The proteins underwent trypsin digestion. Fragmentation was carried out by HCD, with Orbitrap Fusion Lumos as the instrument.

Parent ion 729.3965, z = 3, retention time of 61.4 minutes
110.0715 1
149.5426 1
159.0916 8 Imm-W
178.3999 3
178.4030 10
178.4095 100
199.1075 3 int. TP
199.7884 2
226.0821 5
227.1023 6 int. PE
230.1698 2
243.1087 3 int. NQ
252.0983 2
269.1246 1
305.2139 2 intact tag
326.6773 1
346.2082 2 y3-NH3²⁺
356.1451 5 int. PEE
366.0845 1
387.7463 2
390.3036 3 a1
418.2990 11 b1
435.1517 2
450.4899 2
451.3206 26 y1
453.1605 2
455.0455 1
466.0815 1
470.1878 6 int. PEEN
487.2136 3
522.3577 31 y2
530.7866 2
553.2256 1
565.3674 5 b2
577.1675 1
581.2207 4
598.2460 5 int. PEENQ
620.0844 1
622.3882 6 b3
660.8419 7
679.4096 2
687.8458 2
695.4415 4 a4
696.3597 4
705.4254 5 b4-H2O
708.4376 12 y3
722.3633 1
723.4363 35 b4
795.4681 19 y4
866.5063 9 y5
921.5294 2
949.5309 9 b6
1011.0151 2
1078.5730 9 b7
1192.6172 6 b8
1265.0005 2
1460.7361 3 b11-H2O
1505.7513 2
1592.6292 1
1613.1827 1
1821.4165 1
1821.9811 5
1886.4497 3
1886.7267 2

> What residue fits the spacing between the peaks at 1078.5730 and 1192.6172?
The difference is 114.0442, which corresponds to asparagine (N), residue mass 114.0429.

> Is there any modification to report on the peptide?
Yes. Modification entry: a TMTpro tag on the N-terminus and a TMTpro tag on K14.

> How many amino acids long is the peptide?
Length: 14 residues.

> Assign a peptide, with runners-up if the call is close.
  [+304.2071]-IFGTPEENQASWAK[+304.2071]: very strong